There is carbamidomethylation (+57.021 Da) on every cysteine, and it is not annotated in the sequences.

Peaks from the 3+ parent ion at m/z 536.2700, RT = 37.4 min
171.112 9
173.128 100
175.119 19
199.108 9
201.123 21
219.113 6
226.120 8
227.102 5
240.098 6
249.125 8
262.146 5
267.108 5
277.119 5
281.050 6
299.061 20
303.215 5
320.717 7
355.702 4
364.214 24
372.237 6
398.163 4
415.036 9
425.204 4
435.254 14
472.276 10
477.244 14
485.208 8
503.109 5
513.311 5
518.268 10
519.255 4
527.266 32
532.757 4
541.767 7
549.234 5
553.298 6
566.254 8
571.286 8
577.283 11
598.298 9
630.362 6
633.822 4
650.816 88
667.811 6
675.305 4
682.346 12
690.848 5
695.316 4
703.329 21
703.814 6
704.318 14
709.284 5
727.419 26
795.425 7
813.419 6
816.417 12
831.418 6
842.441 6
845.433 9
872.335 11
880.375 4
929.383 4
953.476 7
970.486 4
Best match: PENGPAAQDPNNVKR [very high, 99%]
Mods: none; Chemical formula: C66H107N23O24; Monoisotopic mass: 1605.7859 Da; Explained intensity: 25%; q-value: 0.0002; Neutral mass: 1605.788 Da; Peptide ends: one end was not made by the enzyme
Peak labels: y1 175.119 | y2 303.215 | y5 630.362 | y6 727.419 | y6²⁺ 364.214 | y7 842.441 | y8 970.486 | y12²⁺ 633.822 | y13²⁺ 690.848 | b2 227.102 | b4 398.163 | b6 566.254 | b9 880.375 | y6-NH3²⁺ 355.702 | y8-NH3 953.476 | y8-NH3²⁺ 477.244 | y13-NH3²⁺ 682.346 | b6-NH3 549.234 | a2 199.108 | internal GPA 226.120

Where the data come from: The sample originates from Cricetulus griseus. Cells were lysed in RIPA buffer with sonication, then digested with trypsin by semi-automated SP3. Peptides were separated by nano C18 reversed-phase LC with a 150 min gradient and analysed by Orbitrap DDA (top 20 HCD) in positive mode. Peptides were produced with trypsin as the protease. Instrument = Orbitrap Eclipse; fragmentation = HCD.